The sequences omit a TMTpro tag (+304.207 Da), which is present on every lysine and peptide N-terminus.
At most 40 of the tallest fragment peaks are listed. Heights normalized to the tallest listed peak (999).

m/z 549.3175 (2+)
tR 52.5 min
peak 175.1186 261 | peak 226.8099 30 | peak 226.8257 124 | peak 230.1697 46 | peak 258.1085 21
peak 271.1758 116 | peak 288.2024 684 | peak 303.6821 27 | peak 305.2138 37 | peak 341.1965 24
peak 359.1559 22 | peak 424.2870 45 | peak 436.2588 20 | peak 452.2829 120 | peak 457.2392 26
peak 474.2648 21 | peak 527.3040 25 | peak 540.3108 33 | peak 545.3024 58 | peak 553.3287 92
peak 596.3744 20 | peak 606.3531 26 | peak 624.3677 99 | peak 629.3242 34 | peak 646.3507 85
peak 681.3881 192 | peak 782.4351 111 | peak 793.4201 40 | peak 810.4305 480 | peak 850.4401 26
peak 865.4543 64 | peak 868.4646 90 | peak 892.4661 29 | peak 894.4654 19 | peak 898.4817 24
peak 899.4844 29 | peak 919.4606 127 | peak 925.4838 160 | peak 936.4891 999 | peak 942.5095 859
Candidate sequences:
* FTAGEIR [0.99]
PTMs: only the fixed ones | Intensity explained: 48% | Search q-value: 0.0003 | Species: Bdellovibrio bacteriovorus | Order not fixed by the main ion series: none
Marked peaks: 175.1186 (y1) | 258.1085 (AGE internal) | 271.1758 (y2-NH3) | 288.2024 (y2) | 305.2138 (tag ion) | 359.1559 (TAGE internal) | 424.2870 (a1) | 452.2829 (b1) | 457.2392 (y4-NH3) | 474.2648 (y4) | 540.3108 (prec-H2O^2+) | 545.3024 (y5) | 553.3287 (b2) | 596.3744 (a3) | 606.3531 (b3-H2O) | 624.3677 (b3) | 629.3242 (y6-NH3) | 646.3507 (y6) | 681.3881 (b4) | 782.4351 (a5) | 810.4305 (b5)

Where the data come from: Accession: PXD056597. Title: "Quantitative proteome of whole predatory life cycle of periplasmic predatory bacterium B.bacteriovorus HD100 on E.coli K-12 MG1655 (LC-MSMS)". organism=Bdellovibrio bacteriovorus HD100. The sample: strain: HD100 and K-12 MG1655; material: cell pellet; genotype: wild type; medium: Ca/HEPES buffer. Peptides were produced with trypsin as the protease. The peptides were measured on Orbitrap Fusion Lumos.